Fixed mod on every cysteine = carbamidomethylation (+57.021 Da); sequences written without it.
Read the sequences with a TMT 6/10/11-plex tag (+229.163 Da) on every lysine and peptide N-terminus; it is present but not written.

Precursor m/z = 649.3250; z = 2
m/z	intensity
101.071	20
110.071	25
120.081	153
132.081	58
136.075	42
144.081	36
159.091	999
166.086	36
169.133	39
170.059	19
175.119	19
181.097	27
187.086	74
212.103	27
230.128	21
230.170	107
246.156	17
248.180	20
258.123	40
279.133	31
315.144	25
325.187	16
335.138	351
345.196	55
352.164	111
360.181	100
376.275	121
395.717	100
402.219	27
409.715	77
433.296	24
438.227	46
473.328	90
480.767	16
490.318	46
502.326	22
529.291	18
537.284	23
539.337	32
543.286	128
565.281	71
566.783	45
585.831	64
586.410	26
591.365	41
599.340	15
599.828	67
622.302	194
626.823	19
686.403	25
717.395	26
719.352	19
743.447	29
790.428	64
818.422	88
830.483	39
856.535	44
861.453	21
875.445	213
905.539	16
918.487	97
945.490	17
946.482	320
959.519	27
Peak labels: 166.086 [y1], 352.164 [y2], 345.196 [b1], 402.219 [b2], 565.281 [b3], 622.302 [b4], 719.352 [b5], 818.422 [b6], 875.445 [b7], 946.482 [b8], 537.284 [a3], 790.428 [a6], 918.487 [a8], 230.128 [int AW-CO], 258.123 [int AW], 315.144 [int GAW], 325.187 [int PVGA], 120.081 [Imm-F], 136.075 [Imm-Y], 159.091 [Imm-W], 230.170 [intact tag]
Candidate: DGYGPVGAWF (99%)
PTMs: only the fixed ones | Elemental formula: C60[13C]4H85N12[15N]O16 | Backbone bonds with an ion: 9 of 9 | Protein: Adenylyl-sulfate reductase subunit alpha (DQK91_00230, A0A6P1ZPA3) | Protein's organism: Oceanidesulfovibrio marinus | Observed mass: 1296.635 Da | Peptide ends: one end was not made by the enzyme | Order not shown by the fragments: none

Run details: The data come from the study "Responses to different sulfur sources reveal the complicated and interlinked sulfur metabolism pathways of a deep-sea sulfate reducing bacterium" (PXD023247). The analysed material came from Oceanidesulfovibrio marinus. Sample conditions: run type: fraction series; strain: CS1; material: cells. The proteins underwent trypsin digestion. Spectra were recorded on Q Exactive Plus using HCD fragmentation.